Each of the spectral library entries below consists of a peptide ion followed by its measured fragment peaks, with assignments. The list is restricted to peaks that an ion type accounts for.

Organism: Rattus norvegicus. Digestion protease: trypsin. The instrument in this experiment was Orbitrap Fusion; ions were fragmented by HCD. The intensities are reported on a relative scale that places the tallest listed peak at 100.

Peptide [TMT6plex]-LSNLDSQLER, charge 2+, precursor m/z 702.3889
158.092 : 11 <y1-17>
175.119 : 48 <y1>
202.082 : 6 <int. SN>
215.139 : 4 <int. LE-28>
216.098 : 6 <int. SQ>
230.170 : 100 <cleaved tag>
243.134 : 5 <int. LE>
287.135 : 4 <y2-17>
304.162 : 5 <y2>
315.259 : 18 <a1>
343.254 : 18 <b1>
400.219 : 5 <y3-17>
402.292 : 4 <a2>
417.245 : 5 <y3>
430.193 : 4 <int. SNLD>
430.287 : 10 <b2>
516.334 : 4 <a3>
544.330 : 26 <b3>
545.305 : 4 <y4>
629.419 : 5 <a4>
632.336 : 63 <y5>
657.414 : 12 <b4>
693.383 : 8 <precursor-18^2>
693.875 : 6 <precursor-17^2>
747.364 : 5 <y6>
772.441 : 43 <b5>
841.460 : 6 <b6-18>
859.473 : 13 <b6>
957.465 : 4 <y8-17>
959.538 : 11 <a7>
969.519 : 4 <b7-18>
987.530 : 19 <b7>
1061.522 : 25 <y9>
Est. probability: 0.99

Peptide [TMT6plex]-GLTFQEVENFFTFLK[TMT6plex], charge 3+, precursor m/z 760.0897
120.081 : 92 <imm(F)>
201.123 : 8 <int. EV-28>
229.118 : 10 <int. EV>
230.170 : 53 <cleaved tag>
258.108 : 9 <int. QE>
276.135 : 12 <int. FQ>
372.281 : 6 <a2>
376.277 : 76 <y1>
377.184 : 6 <int. TFQ>
400.277 : 26 <b2>
483.315 : 9 <b3-18>
489.362 : 63 <y2>
490.227 : 5 <int. VENF>
501.325 : 65 <b3>
620.399 : 9 <a4>
630.382 : 7 <b4-18>
636.429 : 32 <y3>
648.393 : 57 <b4>
737.479 : 52 <y4>
748.456 : 10 <a5>
776.452 : 54 <b5>
877.502 : 16 <a6>
884.547 : 20 <y5>
888.471 : 7 <b6-17>
905.496 : 100 <b6>
976.569 : 6 <a7>
1004.563 : 19 <b7>
1031.614 : 8 <y6>
1105.610 : 6 <a8>
1133.606 : 16 <b8>
1247.647 : 16 <b9>
Est. probability: 0.99

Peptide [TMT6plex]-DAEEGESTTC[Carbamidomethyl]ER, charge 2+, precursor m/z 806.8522
133.043 : 11 <imm(C(cam))>
158.093 : 24 <y1-17>
175.119 : 83 <y1>
201.087 : 11 <int. AE>
230.171 : 54 <cleaved tag>
262.086 : 26 <int. TC[Carbamidomethyl]>
287.136 : 13 <y2-17>
290.081 : 14 <int. C[Carbamidomethyl]E>
304.163 : 20 <y2>
345.198 : 100 <b1>
388.241 : 25 <a2>
416.236 : 32 <b2>
447.167 : 18 <y3-17>
517.284 : 14 <a3>
545.279 : 75 <b3>
548.214 : 12 <y4-17>
565.240 : 13 <y4>
646.327 : 17 <a4>
666.289 : 17 <y5>
674.322 : 57 <b4>
731.343 : 52 <b5>
753.322 : 33 <y6>
797.850 : 18 <precursor-18^2>
832.392 : 22 <a6>
860.386 : 59 <b6>
882.365 : 9 <y7>
919.423 : 13 <a7>
929.407 : 21 <b7-18>
939.385 : 50 <y8>
947.419 : 35 <b7>
1030.457 : 26 <b8-18>
1050.418 : 11 <y9-18>
1068.429 : 43 <y9>
1131.498 : 15 <b9-18>
1149.518 : 10 <b9>
1197.471 : 13 <y10>
1268.510 : 63 <y11>
Est. probability: 0.99

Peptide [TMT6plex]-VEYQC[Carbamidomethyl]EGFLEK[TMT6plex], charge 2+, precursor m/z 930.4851
120.081 : 3 <imm(F)>
133.043 : 4 <imm(C(cam))>
136.076 : 3 <imm(Y)>
230.170 : 100 <cleaved tag>
272.070 : 4 <int. C[Carbamidomethyl]E-18>
290.080 : 3 <int. C[Carbamidomethyl]E>
292.129 : 3 <int. YQ>
301.244 : 22 <a1>
329.238 : 21 <b1>
347.102 : 6 <int. C[Carbamidomethyl]EG>
376.276 : 28 <y1>
430.286 : 11 <a2>
458.281 : 34 <b2>
487.308 : 2 <y2-18>
505.319 : 9 <y2>
593.349 : 6 <a3>
618.402 : 7 <y3>
621.344 : 11 <b3>
721.407 : 5 <a4>
749.402 : 8 <b4>
765.470 : 2 <y4>
822.491 : 5 <y5>
881.438 : 4 <a5>
909.432 : 3 <b5>
1010.479 : 2 <a6>
1038.474 : 4 <b6>
1095.495 : 5 <b7>
1096.498 : 6 <b7 13C>
1111.563 : 2 <y7>
1214.567 : 3 <a8>
1242.562 : 2 <b8>
Est. probability: 0.99

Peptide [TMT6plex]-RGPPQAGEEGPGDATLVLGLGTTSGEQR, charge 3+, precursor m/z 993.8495
175.119 : 18 <y1>
230.170 : 46 <cleaved tag>
270.108 : 23 <int. PGD>
286.151 : 12 <y2-17>
303.177 : 23 <y2>
327.130 : 13 <int. GPGD>
341.146 : 9 <int. EGPG>
383.233 : 8 <b5^2>
386.272 : 13 <b1>
426.267 : 8 <b2-17>
443.293 : 7 <b2>
447.262 : 8 <b7^2>
511.783 : 26 <b8^2>
576.273 : 7 <y5>
576.305 : 15 <b9^2>
604.815 : 18 <b10^2>
653.341 : 6 <b11^2>
677.321 : 6 <y6>
681.853 : 6 <b12^2>
730.361 : 12 <b13-18^2>
739.365 : 100 <b13^2>
748.430 : 9 <b5-17>
765.458 : 7 <b5>
774.884 : 20 <b14^2>
808.499 : 5 <a6>
816.403 : 22 <b15-18^2>
825.409 : 19 <b15^2>
835.390 : 22 <y8>
836.494 : 6 <b6>
881.950 : 7 <b16^2>
948.474 : 8 <y9>
1005.496 : 38 <y10>
1022.558 : 10 <b8>
1118.579 : 29 <y11>
1123.604 : 11 <a9>
1134.574 : 8 <b9-17>
1151.601 : 11 <b9>
1208.621 : 13 <b10>
1217.647 : 11 <y12>
1330.732 : 6 <y13>
1477.719 : 8 <b13>
Est. probability: 0.99

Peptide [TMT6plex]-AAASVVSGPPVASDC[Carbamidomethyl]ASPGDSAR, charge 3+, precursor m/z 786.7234
155.081 : 6 <int. GP>
158.092 : 7 <y1-17>
167.118 : 5 <int. PP-28>
169.133 : 20 <int. PV-28>
175.119 : 24 <y1>
195.113 : 4 <int. PP>
197.128 : 6 <int. PV>
230.170 : 28 <cleaved tag>
246.156 : 6 <y2>
252.134 : 5 <int. GPP>
268.165 : 5 <int. PVA>
270.108 : 13 <int. PGD>
273.212 : 6 <a1>
294.181 : 16 <int. PPV>
301.207 : 16 <b1>
333.188 : 61 <y3>
344.249 : 6 <a2>
357.141 : 9 <int. SPGD>
363.097 : 4 <int. SDC[Carbamidomethyl]>
365.218 : 7 <int. PPVA>
372.245 : 23 <b2>
415.286 : 5 <a3>
428.177 : 5 <int. PGDSA>
443.282 : 34 <b3>
448.214 : 4 <y4>
502.319 : 8 <a4>
512.303 : 32 <b4-18>
530.314 : 100 <b4>
585.263 : 13 <y6-17>
601.387 : 28 <a5>
602.289 : 47 <y6>
611.372 : 28 <b5-18>
629.383 : 94 <b5>
689.321 : 18 <y7>
700.457 : 5 <a6>
728.451 : 45 <b6>
760.358 : 14 <y8>
797.473 : 14 <b7-18>
815.482 : 27 <b7>
854.494 : 33 <b8-18>
872.504 : 46 <b8>
920.389 : 31 <y9>
1035.416 : 12 <y10>
1122.448 : 25 <y11>
1175.474 : 4 <y12-18>
1193.485 : 26 <y12>
1292.553 : 7 <y13>
1389.605 : 21 <y14>
Est. probability: 0.99